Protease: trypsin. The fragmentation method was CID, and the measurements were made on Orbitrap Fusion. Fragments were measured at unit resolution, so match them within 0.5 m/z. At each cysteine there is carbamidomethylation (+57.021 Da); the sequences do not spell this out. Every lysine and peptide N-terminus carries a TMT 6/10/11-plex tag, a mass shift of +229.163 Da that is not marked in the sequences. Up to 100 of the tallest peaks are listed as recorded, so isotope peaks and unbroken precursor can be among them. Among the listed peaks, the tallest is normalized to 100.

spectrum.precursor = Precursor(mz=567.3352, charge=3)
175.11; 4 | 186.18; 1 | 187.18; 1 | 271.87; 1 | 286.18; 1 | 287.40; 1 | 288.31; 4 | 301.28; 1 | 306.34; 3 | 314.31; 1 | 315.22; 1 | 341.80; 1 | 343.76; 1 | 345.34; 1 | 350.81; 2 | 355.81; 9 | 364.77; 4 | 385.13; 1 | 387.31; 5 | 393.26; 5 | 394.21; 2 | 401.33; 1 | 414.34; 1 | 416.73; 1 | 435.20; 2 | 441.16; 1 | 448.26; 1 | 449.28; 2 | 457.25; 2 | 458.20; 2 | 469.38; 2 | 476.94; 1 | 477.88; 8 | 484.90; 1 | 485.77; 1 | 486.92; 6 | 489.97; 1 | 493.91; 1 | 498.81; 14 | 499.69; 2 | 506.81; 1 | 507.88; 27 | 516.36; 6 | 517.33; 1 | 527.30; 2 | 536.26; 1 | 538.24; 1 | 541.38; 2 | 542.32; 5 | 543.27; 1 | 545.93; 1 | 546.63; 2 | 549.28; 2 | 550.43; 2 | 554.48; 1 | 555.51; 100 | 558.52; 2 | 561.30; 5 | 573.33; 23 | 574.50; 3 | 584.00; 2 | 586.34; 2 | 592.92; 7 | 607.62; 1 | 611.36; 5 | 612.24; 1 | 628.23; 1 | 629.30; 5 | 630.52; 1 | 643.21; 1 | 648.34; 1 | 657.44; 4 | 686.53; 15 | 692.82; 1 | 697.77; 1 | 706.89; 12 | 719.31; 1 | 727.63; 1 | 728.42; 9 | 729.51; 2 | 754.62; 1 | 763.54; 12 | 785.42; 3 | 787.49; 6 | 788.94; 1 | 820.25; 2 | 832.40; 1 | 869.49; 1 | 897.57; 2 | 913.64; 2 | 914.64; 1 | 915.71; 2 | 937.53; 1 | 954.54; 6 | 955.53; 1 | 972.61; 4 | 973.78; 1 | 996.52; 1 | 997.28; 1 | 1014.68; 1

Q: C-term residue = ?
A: Arginine, written R.

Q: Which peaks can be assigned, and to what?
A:
175.11	y1 +R
288.31	y2 +L
387.31	y3 +V
516.36	y4 +E
573.33	y5 +G
686.53	y6 +I
787.49	y7 +T
972.61	y9 +GQ
486.92	y9++
542.32	b3 +ALQ
629.30	b4 +S
728.42	b5 +V
785.42	b6 +G
913.64	b7 +Q
507.88	b8++ +T
592.92	b10++ +IG
657.44	b11++ +E
706.89	b12++ +V
763.54	b13++ +L
954.54	y9-H2O
477.88	y9-H2O++
611.36	b4-H2O
498.81	b8-H2O++
555.51	b9-H2O++
584.00	b10-H2O++
517.33	y4 13C
543.27	b3 13C
574.50	y5 13C
612.24	b4-H2O 13C
729.51	b5 13C
914.64	b7 13C
955.53	y9-H2O 13C
973.78	y9 13C

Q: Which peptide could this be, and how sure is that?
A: ALQSVGQTIGEVLR
Confidence: firm
Not ruled out: none in contention

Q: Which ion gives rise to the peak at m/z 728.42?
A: m/z: 728.42 | Ion: b5 | Description: the first 5 residues (ALQSV), charge 1+

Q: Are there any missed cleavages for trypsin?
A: Missed sites: 0.

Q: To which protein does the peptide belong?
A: 26S proteasome regulatory subunit S10B B (PAPYR_4116, A0ABQ8UMN2), residues 49 to 62.